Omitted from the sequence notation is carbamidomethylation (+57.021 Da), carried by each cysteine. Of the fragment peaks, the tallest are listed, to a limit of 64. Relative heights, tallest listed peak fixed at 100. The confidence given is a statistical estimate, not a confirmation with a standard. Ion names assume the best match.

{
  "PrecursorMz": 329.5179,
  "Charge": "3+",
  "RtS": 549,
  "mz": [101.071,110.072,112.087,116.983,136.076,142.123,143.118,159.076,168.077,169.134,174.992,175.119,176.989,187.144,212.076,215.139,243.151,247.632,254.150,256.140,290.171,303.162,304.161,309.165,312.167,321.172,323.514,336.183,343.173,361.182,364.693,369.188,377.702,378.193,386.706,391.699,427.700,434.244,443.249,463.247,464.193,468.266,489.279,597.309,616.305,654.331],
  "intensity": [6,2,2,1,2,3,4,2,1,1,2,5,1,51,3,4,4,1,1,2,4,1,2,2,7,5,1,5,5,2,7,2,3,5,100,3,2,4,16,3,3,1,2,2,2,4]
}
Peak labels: 175.119: y(1) | 243.151: y(4)++ | 336.183: y(6)++ | 386.706: y(7)++ | 443.249: y(8)++ | 215.139: b(2) | 312.167: y(3)-NH3 | 468.266: y(4)-NH3 | 597.309: y(5)-NH3 | 654.331: y(6)-NH3 | 377.702: y(7)-H2O++ | 378.193: y(7)-NH3++ | 434.244: y(8)-H2O++ | 187.144: a(2) | 323.514: prec-H2O+++ | 159.076: internal TG | 343.173: internal GER | 112.087: immonium R-NH3
Possible sequences:
  TITGERGPR | near certain, 99%
Mods: none
Calculated monoisotopic mass: 985.5305 Da
Precursor error: +1.4 ppm
From protein: Zinc finger protein with KRAB and SCAN domains 1 (ZKSCAN1, P17029)
Species: Homo sapiens
Observed mass: 985.532 Da
Stretches of unproven order: G4-E5, R6-P8

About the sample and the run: Sample: Homo sapiens. Experimental condition: strain: U2OS; material: cells; method: Q Exactive HF; fraction: F2. Enzyme used for proteolysis: trypsin. The peptide ions were fragmented by HCD.